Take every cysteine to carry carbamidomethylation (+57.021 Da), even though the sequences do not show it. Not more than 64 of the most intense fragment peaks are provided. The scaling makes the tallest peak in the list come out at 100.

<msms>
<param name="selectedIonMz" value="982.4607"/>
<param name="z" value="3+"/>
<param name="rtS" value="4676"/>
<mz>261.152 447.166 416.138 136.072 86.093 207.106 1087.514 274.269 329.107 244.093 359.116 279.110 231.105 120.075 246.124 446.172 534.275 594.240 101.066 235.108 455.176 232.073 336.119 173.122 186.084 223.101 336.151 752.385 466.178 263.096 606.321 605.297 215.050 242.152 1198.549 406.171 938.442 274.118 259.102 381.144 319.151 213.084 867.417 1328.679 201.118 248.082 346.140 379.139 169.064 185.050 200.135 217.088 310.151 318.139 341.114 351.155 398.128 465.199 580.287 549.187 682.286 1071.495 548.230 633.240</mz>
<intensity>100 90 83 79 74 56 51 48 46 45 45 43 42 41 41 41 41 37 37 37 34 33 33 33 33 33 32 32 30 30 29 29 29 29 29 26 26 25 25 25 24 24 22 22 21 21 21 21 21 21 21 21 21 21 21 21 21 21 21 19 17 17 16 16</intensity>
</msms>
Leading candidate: DDQGISFTEFSYNLLQGYDFACLNK - 90%
Mass error: +12.8 ppm; Matched intensity: 25%; Cleavages seen: 9 of 24; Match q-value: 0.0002
Fragment matches:
261.152 y2 +NK
534.275 y4 +CL
605.297 y5 +A
752.385 y6 +F
867.417 y7 +D
1087.514 y9 +GY
1328.679 y11 +LQ
359.116 b3 +DDQ
416.138 b4 +G
1198.549 y10-NH3
341.114 b3-H2O
398.128 b4-H2O
336.119 int GYD
465.199 int SFTE

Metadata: Phosphoproteomic-style LC-MS/MS runs of what is probably Klebsiella pneumoniae, with peptides enriched by hydroxy acid-modified metal oxide chromatography (HAMMOC). Runs include enriched samples, a precipitate fraction and a magA-labelled sample set, each in duplicate. The protease used was trypsin.